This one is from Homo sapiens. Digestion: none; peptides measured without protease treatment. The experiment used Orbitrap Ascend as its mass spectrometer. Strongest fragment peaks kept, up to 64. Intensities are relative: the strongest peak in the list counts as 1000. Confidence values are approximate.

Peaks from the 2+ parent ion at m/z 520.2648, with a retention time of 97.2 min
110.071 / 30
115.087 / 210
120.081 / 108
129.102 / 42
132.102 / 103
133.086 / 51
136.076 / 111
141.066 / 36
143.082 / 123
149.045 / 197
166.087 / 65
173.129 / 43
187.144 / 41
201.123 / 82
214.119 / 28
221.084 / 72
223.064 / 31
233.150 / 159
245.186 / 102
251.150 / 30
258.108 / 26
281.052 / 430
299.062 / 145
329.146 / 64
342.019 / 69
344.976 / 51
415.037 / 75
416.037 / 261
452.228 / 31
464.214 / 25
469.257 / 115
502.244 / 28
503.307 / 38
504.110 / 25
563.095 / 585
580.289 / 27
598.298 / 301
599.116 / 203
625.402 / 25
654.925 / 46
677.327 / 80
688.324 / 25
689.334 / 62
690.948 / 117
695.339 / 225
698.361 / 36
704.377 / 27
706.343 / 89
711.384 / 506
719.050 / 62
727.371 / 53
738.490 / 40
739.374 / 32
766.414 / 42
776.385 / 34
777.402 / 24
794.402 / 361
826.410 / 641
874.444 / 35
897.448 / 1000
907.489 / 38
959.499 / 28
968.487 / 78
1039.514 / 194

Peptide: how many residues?
9 amino acid residues.

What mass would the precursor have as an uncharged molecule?
Multiplying (m/z − 1.00728) by 2 gives a neutral mass of 1038.515 Da.

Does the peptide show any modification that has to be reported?
No, nothing to report.

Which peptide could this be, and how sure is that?
AAADLERFF, probability 99%

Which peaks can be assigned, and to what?
  115.087 a2
  120.081 immonium F
  143.082 b2
  166.087 y1
  214.119 b3
  258.108 internal-AAD
  329.146 b4
  452.228 y3-NH3
  469.257 y3
  580.289 y4-H2O
  598.298 y4
  711.384 y5
  727.371 b7
  826.410 y6
  874.444 b8
  897.448 y7
  968.487 y8